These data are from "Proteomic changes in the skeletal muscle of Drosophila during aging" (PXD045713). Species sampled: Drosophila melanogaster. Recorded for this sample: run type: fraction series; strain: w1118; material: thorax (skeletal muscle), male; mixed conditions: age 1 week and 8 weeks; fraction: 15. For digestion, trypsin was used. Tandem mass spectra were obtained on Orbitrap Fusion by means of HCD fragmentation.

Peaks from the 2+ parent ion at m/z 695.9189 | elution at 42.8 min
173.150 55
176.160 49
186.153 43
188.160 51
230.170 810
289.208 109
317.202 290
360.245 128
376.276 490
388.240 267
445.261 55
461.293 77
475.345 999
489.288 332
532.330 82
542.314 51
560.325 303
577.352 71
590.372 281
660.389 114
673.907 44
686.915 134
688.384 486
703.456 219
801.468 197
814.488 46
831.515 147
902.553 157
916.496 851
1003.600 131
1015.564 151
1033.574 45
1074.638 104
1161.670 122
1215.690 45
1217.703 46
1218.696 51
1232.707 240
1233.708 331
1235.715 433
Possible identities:
1) [+229.1629]-SATAQLDVK[+229.1629] [0.99]
Calculated monoisotopic mass: 1389.8233 Da; Intensity explained: 81%; Bonds covered: 8 of 8; Species: Drosophila melanogaster; Neutral mass: 1389.823 Da; Stretches of unproven order: none
Ion assignments:
230.170  intact tag
289.208  a1
317.202  b1
360.245  a2
376.276  y1
388.240  b2
461.293  a3
475.345  y2
489.288  b3
532.330  a4
542.314  b4-18
560.325  b4
590.372  y3
660.389  a5
686.915  precursor-18^2+
688.384  b5
703.456  y4
801.468  b6
814.488  y5-17
831.515  y5
902.553  y6
916.496  b7
1003.600  y7
1015.564  b8
1074.638  y8